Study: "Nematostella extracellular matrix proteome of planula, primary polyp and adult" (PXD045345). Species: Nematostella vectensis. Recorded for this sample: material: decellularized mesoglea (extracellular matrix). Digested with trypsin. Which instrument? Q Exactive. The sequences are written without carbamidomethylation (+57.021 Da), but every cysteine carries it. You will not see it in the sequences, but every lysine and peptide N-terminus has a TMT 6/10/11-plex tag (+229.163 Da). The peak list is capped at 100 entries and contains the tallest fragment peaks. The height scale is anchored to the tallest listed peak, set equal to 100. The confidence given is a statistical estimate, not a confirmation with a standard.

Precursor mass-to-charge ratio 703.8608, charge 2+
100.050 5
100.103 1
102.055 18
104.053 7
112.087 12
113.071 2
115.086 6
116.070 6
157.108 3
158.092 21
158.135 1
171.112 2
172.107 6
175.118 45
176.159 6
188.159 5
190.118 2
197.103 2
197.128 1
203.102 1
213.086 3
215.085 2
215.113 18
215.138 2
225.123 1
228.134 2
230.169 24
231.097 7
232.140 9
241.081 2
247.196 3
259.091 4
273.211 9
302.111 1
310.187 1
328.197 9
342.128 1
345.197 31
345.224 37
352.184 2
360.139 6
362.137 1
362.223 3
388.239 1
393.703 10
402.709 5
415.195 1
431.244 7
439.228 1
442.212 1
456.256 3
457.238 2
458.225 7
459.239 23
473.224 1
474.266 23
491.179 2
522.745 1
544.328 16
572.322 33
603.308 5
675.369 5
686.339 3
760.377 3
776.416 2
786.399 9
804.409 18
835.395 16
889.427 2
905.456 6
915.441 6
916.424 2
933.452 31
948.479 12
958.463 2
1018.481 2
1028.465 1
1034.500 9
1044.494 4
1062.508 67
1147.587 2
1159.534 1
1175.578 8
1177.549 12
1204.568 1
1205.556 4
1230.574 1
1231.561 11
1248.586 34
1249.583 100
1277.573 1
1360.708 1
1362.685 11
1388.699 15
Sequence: DNLMTEELGR (confidence 99%)
Formula: C55[13C]4H100N15[15N]O21S; Error: -0.3 ppm; Share of listed intensity explained: 56%; Cleavages seen: 8 of 9; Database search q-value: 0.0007; Protein: Spectrin beta chain (NEMVEDRAFT_v1g165235, A7S1C0); Measured neutral mass: 1405.707 Da
Matched peaks:
imm(E)	102.055
imm(M)	104.053
imm(R-NH3)	112.087
y1-H2O	157.108
y1-NH3	158.092
LG internal	171.112
y1	175.118
TE-CO internal	203.102
TE-H2O internal	213.086
y2-NH3	215.113
NL internal	228.134
cleaved tag	230.169
TE internal	231.097
y2	232.140
EE-H2O internal	241.081
EE internal	259.091
y3-NH3	328.197
TEE-H2O internal	342.128
b1	345.197
y3	345.224
TEE internal	360.139
MTE internal	362.137
a2	431.244
b2-NH3	442.212
y4-H2O	456.256
y4-NH3	457.238
b2	459.239
TEEL internal	473.224
y4	474.266
MTEE internal	491.179
a3	544.328
b3	572.322
y5	603.308
b4-NH3	686.339
a5	776.416
b5-H2O	786.399
b5	804.409
y7	835.395
a6	905.456
b6-H2O	915.441
b6-NH3	916.424
b6	933.452
y8	948.479
a8	1147.587
b8	1175.578